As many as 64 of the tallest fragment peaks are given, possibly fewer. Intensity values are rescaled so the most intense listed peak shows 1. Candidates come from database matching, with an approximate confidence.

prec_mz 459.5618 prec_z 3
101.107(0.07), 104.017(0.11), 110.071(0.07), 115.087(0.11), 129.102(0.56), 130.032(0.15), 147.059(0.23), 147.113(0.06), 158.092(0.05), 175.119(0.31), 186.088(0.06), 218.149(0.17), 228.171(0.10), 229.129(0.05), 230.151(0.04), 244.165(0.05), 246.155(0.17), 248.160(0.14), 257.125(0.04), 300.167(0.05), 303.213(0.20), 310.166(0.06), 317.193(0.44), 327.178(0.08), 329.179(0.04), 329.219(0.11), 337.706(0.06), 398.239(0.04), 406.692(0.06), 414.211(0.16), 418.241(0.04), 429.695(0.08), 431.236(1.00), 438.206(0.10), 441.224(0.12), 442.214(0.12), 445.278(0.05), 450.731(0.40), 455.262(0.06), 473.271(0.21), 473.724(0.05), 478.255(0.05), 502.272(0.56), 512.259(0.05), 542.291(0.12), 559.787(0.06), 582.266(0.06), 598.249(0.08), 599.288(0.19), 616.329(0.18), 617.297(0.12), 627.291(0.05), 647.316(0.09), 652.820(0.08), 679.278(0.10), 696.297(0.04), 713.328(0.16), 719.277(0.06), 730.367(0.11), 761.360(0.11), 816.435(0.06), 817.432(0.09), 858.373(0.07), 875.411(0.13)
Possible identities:
#1 KVTSGC[+71.0371]NNANAAR - highly likely, 90%
Formula: C53H93N21O20S; Intensity explained: 53%; Cleavages seen: 10 of 12; Source protein: Glycoside hydrolase family 2 sugar binding (Amuc_0290, B2UMS6); Position in protein: 601-613; Order taken from the database: K1-V2, S4-G5
Peak assignments:
mz,ion
175.119,y1 +R
246.155,y2 +A
317.193,y3 +A
431.236,y4 +N
502.272,y5 +A
730.367,y7 +NN
228.171,b2 +KV
329.219,b3 +T
473.271,b5 +SG
647.316,b6 +C[+71.0371]
761.360,b7 +N
875.411,b8 +N
438.206,b8++
473.724,b9++ +A
158.092,y1-NH3
229.129,y2-NH3
300.167,y3-NH3
414.211,y4-NH3
599.288,y6-NH3
713.328,y7-NH3
398.239,b4-H2O
455.262,b5-H2O
858.373,b8-NH3
429.695,b8-NH3++
101.107,a1
445.278,a5
186.088,internal NA
257.125,internal ANA

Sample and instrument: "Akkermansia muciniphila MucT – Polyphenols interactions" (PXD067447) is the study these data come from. This sample is of Akkermansia muciniphila ATCC BAA-835 origin. Protease: trypsin. Spectra were recorded on Orbitrap Exploris 480 using HCD fragmentation.